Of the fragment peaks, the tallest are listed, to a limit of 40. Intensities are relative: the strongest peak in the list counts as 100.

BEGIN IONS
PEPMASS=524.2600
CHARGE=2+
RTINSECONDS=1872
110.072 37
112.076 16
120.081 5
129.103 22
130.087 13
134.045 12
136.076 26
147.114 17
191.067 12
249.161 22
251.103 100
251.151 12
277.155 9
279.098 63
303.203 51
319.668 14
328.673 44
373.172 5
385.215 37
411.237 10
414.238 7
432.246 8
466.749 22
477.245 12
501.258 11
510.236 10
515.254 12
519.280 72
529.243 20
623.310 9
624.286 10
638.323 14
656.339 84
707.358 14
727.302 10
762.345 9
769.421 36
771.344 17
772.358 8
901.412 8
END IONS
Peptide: DYLHSERK
Probability correct: 90%
Molecular formula: C45H70N14O15 | Mass error: -8.6 ppm | Backbone bonds with an ion: 6 of 7 | Residues the ladder does not order: E6-R7
Fragment annotation:
- H immonium, 110.072
- y1-H2O+, 129.103
- y1-NH3+, 130.087
- Y immonium, 136.076
- y1+, 147.114
- a2+, 251.103
- b2+, 279.098
- y5-H2O++, 319.668
- y5++, 328.673
- y6++, 385.215
- y3-H2O+, 414.238
- y3+, 432.246
- y7++, 466.749
- internal-HSER, 510.236
- precursor-H2O++, 515.254
- y4+, 519.280
- b4+, 529.243
- y5-H2O+, 638.323
- y5+, 656.339
- b6-H2O+, 727.302
- y6+, 769.421
- b7+, 901.412

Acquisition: The biological material was derived from Homo sapiens. The data were collected using HCD fragmentation.